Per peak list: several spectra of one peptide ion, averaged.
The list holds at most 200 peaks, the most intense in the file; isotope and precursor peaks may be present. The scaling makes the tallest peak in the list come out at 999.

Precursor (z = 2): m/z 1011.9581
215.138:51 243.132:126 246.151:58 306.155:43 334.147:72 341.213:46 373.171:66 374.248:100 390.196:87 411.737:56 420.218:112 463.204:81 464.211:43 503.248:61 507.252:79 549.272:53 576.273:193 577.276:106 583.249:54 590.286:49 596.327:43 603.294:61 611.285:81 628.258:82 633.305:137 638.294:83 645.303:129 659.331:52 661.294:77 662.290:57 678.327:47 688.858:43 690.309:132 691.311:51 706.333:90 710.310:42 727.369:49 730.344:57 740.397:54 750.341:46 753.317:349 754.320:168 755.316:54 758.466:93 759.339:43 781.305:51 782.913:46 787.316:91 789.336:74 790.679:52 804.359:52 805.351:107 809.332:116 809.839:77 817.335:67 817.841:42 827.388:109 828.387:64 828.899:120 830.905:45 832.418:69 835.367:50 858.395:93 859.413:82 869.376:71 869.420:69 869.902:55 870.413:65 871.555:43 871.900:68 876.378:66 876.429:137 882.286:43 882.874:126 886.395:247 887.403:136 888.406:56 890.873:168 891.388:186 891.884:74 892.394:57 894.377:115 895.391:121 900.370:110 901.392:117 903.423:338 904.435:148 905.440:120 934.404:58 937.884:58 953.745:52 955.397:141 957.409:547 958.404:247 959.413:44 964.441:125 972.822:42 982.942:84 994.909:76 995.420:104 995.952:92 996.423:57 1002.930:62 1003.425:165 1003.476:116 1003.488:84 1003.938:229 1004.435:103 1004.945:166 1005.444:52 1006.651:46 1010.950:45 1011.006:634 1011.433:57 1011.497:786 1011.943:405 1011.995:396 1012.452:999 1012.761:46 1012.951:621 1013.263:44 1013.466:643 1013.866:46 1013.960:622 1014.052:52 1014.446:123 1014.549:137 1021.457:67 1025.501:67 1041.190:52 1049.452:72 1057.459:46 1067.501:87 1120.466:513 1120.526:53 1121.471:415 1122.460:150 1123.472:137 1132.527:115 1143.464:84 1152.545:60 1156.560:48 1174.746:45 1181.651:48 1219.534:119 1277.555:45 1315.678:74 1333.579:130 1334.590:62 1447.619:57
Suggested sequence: IEFWNNVYGFDMSC[Carbamidomethyl]IK (prob. 99%)
Formula: C93H131N21O26S2
Theoretical neutral mass: 2021.9016 Da
Matched intensity: 39%
Stretches of unproven order: C14-K16
Identified fragments: 215.14 a2 | 243.13 b2 | 390.20 b3 | 420.22 y3 | 507.25 y4 | 576.27 b4 | 577.28 b4 iso1 | 638.29 y5 | 690.31 b5 | 691.31 b5 iso1 | 753.32 y6 | 754.32 y6 iso1 | 755.32 y6 iso2 | 787.32 b6-NH3 | 804.36 b6 | 817.34 y13++ | 817.84 y13++ iso1 | 886.40 b7-NH3 | 887.40 b7-NH3 iso1 | 888.41 b7-NH3 iso2 | 890.87 y14++ | 891.39 y14++ iso1 | 891.88 y14++ iso2 | 892.39 y14++ iso3 | 900.37 y7 | 903.42 b7 | 904.44 b7 iso1 | 905.44 b7 iso2 | 955.40 y15++ | 957.41 y8 | 958.40 y8 iso1 | 959.41 y8 iso2 | 1002.93 precursor-H2O++ | 1003.43 precursor-NH3++ | 1003.94 precursor-NH3++ iso1 | 1004.44 precursor-NH3++ iso2 | 1004.95 precursor-NH3++ iso3 | 1011.94 precursor++ | 1049.45 b8-NH3 | 1120.47 y9 | 1121.47 y9 iso1 | 1122.46 y9 iso2 | 1123.47 y9 iso3 | 1219.53 y10 | 1333.58 y11 | 1334.59 y11 iso1 | 1447.62 y12

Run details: The sample was prepared from Zea mays. The fragmentation method was CID.